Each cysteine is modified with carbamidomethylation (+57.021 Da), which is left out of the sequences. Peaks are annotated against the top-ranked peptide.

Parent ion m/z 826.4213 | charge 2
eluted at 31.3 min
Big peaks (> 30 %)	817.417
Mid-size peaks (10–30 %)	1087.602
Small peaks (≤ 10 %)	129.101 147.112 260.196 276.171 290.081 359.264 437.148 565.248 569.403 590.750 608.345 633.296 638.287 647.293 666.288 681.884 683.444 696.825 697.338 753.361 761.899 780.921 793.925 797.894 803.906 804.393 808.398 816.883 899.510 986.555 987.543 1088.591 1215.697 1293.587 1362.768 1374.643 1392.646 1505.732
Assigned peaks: 147.11 y1 +K, 260.20 y2 +I, 359.26 y3 +V, 569.40 y5 +PL, 683.44 y6 +N, 899.51 y8 +SE, 986.56 y9 +S, 1087.60 y10 +T, 1215.70 y11 +K, 608.35 y11^2+, 1362.77 y12 +F, 681.88 y12^2+, 761.90 y13^2+ +C, 290.08 b2 +EC, 437.15 b3 +F, 565.25 b4 +K, 666.29 b5 +T, 590.75 b10^2+, 1293.59 b11 +L, 647.29 b11^2+, 1392.65 b12 +V, 696.83 b12^2+, 1505.73 b13 +I, 753.36 b13^2+, 129.10 y1-H2O, 638.29 b11-H2O^2+, 1374.64 b12-H2O, 817.42 precursor-H2O^2+, 276.17 int. FK
Assignment: ECFKTSSENPLVIK, 99%
Calculated monoisotopic mass: 1650.8287 Da | Backbone bonds with an ion: 12 of 13

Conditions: Conditions of this sample: run type: standard. Fragmentation: HCD. These are synthetic peptides, not a digest.